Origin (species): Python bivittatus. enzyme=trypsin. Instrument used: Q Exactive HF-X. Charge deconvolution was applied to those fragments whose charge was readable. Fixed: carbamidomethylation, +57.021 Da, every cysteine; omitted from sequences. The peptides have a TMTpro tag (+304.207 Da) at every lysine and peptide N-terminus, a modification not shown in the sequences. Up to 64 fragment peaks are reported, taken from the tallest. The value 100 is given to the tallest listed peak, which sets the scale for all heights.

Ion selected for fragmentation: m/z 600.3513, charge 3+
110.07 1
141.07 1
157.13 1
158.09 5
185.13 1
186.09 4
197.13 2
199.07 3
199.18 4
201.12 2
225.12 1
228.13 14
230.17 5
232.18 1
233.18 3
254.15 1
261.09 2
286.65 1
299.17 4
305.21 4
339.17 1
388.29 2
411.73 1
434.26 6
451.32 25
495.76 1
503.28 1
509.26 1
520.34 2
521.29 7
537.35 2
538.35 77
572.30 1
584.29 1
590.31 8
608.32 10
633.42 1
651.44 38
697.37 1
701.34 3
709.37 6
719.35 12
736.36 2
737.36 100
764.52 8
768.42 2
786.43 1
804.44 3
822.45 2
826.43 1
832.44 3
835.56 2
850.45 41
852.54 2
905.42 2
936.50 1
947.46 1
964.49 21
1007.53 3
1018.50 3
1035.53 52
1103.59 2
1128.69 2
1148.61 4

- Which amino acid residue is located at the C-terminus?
  Lysine, symbol K.

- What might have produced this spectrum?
  ESSEINALISK, high

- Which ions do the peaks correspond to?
  internal AL-CO 157.13, internal NA-CO 158.09, internal AL 185.13, internal NA 186.09, internal IS 201.12, internal IN 228.13, internal INA 299.17, tag ion 305.21, b(1) 434.26, y(1) 451.32, b(2)-H2O 503.28, y(2)-H2O 520.34, b(2) 521.29, y(2) 538.35, b(3)-H2O 590.31, b(3) 608.32, y(3)-H2O 633.42, y(3) 651.44, a(4) 709.37, b(4)-H2O 719.35, b(4) 737.36, y(4) 764.52, a(5) 822.45, b(5)-H2O 832.44, y(5) 835.56, b(5) 850.45, a(6) 936.50, b(6)-NH3 947.46, b(6) 964.49, a(7) 1007.53, b(7)-NH3 1018.50, b(7) 1035.53, b(8) 1148.61